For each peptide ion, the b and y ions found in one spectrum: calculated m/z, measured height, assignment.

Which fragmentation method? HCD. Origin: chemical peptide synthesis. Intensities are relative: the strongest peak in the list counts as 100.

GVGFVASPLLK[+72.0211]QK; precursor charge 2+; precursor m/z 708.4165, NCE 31
147.113(25%) [y1]
157.097(100%) [b2]
214.119(33%) [b3]
275.171(4%) [y2]
361.187(21%) [b4]
399.758(5%) [y6++]
460.255(4%) [b5]
475.287(27%) [y3]
528.327(1%) [y9++]
588.372(10%) [y4]
618.325(5%) [b7]
635.364(8%) [b12++]
701.456(1%) [y5]
798.508(39%) [y6]
828.461(1%) [b9]
885.540(19%) [y7]
941.545(2%) [b10]
956.578(51%) [y8]
1055.646(36%) [y9]
1202.714(1%) [y10]
1259.736(4%) [y11]

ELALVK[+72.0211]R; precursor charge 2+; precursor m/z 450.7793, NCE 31
175.119(25%) [y1]
243.134(20%) [b2]
294.197(12%) [y4++]
314.171(7%) [b3]
329.716(3%) [y5++]
375.235(46%) [y2]
386.258(1%) [y6++]
474.303(100%) [y3]
587.388(52%) [y4]
658.425(89%) [y5]
771.509(2%) [y6]

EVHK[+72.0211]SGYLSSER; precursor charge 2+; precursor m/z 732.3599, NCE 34
175.119(18%) [y1]
229.118(2%) [b2]
304.162(7%) [y2]
366.177(35%) [b3]
391.194(3%) [y3]
478.226(9%) [y4]
549.775(1%) [y9++]
566.293(8%) [b4]
591.310(8%) [y5]
618.304(50%) [y10++]
645.304(2%) [b11++]
653.325(3%) [b5]
667.839(2%) [y11++]
710.347(1%) [b6]
754.373(5%) [y6]
811.394(25%) [y7]
873.410(2%) [b7]
898.427(100%) [y8]
986.494(7%) [b8]
1098.543(63%) [y9]
1235.601(12%) [y10]

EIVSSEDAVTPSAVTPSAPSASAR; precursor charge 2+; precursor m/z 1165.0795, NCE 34
175.119(8%) [y1]
243.134(9%) [b2]
342.202(4%) [b3]
588.310(20%) [y6]
760.336(4%) [b7]
831.373(5%) [b8]
843.432(38%) [y9]
930.441(5%) [b9]
944.480(21%) [y10]
1043.548(9%) [y11]
1114.585(5%) [y12]
1298.670(100%) [y14]
1399.718(46%) [y15]
1498.786(10%) [y16]
1569.823(5%) [y17]
1684.850(6%) [y18]

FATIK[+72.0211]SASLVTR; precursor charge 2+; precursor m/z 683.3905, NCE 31
175.119(64%) [y1]
219.113(37%) [b2]
276.167(9%) [y2]
320.160(31%) [b3]
375.235(9%) [y3]
433.245(3%) [b4]
467.272(20%) [y8++]
488.319(5%) [y4]
523.814(8%) [y9++]
574.338(3%) [y10++]
575.351(21%) [y5]
596.335(1%) [b11++]
646.388(23%) [y6]
720.393(2%) [b6]
733.420(100%) [y7]
791.430(1%) [b7]
878.462(3%) [b8]
933.536(96%) [y8]
1046.620(24%) [y9]
1090.614(1%) [b10]
1147.668(20%) [y10]

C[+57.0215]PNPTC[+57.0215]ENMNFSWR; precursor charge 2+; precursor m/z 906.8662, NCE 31
175.119(27%) [y1]
258.091(78%) [b2]
361.198(17%) [y2]
372.134(100%) [b3]
448.230(34%) [y3]
469.186(4%) [b4]
477.716(1%) [y7++]
542.237(2%) [y8++]
570.234(8%) [b5]
595.299(22%) [y4]
622.253(3%) [y9++]
672.777(2%) [y10++]
709.342(23%) [y5]
721.303(40%) [y11++]
730.265(2%) [b6]
778.324(8%) [y12++]
826.851(6%) [y13++]
840.382(15%) [y6]
859.307(2%) [b7]
954.425(31%) [y7]
973.350(1%) [b8]
1083.468(27%) [y8]
1218.434(1%) [b10]
1243.498(40%) [y9]
1344.546(19%) [y10]
1365.502(1%) [b11]
1441.599(82%) [y11]
1452.534(1%) [b12]
1555.642(14%) [y12]
1638.613(1%) [b13]
1652.694(1%) [y13]

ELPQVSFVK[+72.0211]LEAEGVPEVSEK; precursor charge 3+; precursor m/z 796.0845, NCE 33
147.113(7%) [y1]
243.134(16%) [b2]
276.155(2%) [y2]
344.679(9%) [y6++]
363.187(18%) [y3]
394.213(4%) [y7++]
462.256(12%) [y4]
468.245(5%) [b4]
550.803(7%) [b9++]
567.314(5%) [b5]
591.298(3%) [y5]
654.346(4%) [b6]
688.351(100%) [y6]
787.420(9%) [y7]
801.414(5%) [b7]
844.441(38%) [y8]
900.483(10%) [b8]
973.484(18%) [y9]
1044.521(24%) [y10]
1100.599(12%) [b9]
1173.563(16%) [y11]
1213.683(2%) [b10]
1286.647(7%) [y12]
1486.764(2%) [y13]

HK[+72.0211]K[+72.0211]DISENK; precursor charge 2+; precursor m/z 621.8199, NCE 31
147.113(56%) [y1]
261.156(96%) [y2]
327.166(11%) [b4++]
338.182(100%) [b2]
383.708(2%) [b5++]
390.198(9%) [y3]
427.224(12%) [b6++]
477.230(33%) [y4]
491.746(2%) [b7++]
538.298(13%) [b3]
553.290(14%) [y8++]
590.314(33%) [y5]
653.325(62%) [b4]
705.341(18%) [y6]
766.409(53%) [b5]
853.441(22%) [b6]
905.457(53%) [y7]
982.484(38%) [b7]
1096.527(20%) [b8]
1105.573(38%) [y8]